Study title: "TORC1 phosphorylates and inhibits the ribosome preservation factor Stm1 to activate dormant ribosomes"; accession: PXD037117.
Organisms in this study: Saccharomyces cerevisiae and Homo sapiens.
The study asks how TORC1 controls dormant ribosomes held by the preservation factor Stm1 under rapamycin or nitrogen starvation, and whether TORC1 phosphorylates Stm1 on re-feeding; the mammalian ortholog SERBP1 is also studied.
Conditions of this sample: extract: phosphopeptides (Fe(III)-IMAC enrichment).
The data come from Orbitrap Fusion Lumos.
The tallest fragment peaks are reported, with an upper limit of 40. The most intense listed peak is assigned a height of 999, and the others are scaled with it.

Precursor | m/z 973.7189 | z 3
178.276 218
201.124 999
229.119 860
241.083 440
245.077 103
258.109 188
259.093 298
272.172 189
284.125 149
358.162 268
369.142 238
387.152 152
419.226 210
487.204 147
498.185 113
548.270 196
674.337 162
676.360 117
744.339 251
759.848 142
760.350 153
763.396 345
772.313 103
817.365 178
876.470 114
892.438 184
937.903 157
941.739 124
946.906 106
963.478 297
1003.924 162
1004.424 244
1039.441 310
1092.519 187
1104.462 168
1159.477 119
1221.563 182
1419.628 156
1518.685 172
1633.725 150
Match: VEEEQEADEEDVS(ph)EEEAESKEGTNK - 0.99
Molecular formula: C112H176N29O60P
Observed mass: 2918.135 Da
Order taken from the database: V1-E2, Q5-E14, G22-K25
Peak assignments: 201.124 a2 | 229.119 b2 | 241.083 int. EE-H2O | 245.077 int. DE | 258.109 int. EQ | 259.093 int. EE | 358.162 b3 | 369.142 int. EEQ-H2O | 387.152 int. EEQ | 419.226 y4 | 487.204 b4 | 548.270 y5 | 676.360 y6 | 759.848 y14-H3PO4^2 | 760.350 y14-H3PO4^2 M+1 | 763.396 y7 | 817.365 y15-H3PO4^2 | 892.438 y8 | 963.478 y9 | 1003.924 y18-H3PO4^2 | 1004.424 y18-H3PO4^2 M+1 | 1039.441 y19-H3PO4^2 | 1092.519 y10 | 1221.563 y11 | 1419.628 y13-H3PO4 | 1518.685 y14-H3PO4 | 1633.725 y15-H3PO4